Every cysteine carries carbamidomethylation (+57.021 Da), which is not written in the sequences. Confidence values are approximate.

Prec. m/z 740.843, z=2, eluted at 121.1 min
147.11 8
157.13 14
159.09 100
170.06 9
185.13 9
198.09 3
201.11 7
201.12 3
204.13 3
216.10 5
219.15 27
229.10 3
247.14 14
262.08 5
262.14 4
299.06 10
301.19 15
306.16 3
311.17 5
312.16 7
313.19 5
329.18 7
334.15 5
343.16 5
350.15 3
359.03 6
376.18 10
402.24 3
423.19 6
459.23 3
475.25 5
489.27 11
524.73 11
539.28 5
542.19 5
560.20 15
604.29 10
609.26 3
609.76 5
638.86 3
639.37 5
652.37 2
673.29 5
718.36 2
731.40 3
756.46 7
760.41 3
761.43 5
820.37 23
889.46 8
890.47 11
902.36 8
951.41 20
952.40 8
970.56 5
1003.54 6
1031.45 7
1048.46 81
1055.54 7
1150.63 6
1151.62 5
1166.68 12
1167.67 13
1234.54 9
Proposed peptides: {"VFWPMSEDINDK": "99%"}
Mods: none; Intensity explained: 58%; Bonds covered: 9 of 11; Protein match: Aldo/keto reductase (B9G79_02005, A0A1Z3N4T8); Protein positions: 87-98; Species: Bdellovibrio bacteriovorus
Interpreted peaks: 147.11 y1, 262.14 y2, 376.18 y3, 489.27 y4, 604.29 y5, 820.37 y7, 951.41 y8, 1048.46 y9, 524.73 y9 2+, 1234.54 y10, 247.14 b2, 609.26 y10-NH3 2+, 219.15 a2, 201.11 int(PM-CO), 229.10 int(PM), 306.16 int(FW-CO), 334.15 int(FW), 343.16 int(DIN), 560.20 int(PMSED), 673.29 int(PMSEDI), 159.09 immonium W
Another precursor seems to contribute: AIQPVDVGAILTPGK, 2+, precursor 739.93. Ions: 185.13 b2, 204.13 y2, 301.19 y3, 313.19 b3, 402.24 y4, 756.46 y8, 970.56 y10, 1166.68 y12

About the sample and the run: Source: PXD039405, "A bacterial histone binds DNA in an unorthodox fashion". Sample details: organism: Bdellovibrio bacteriovorus; material: cells; extract: whole cell extract; method: Q Exactive, HCD, 120 min gradient. Cleaved with trypsin. Ion dissociation was performed by HCD.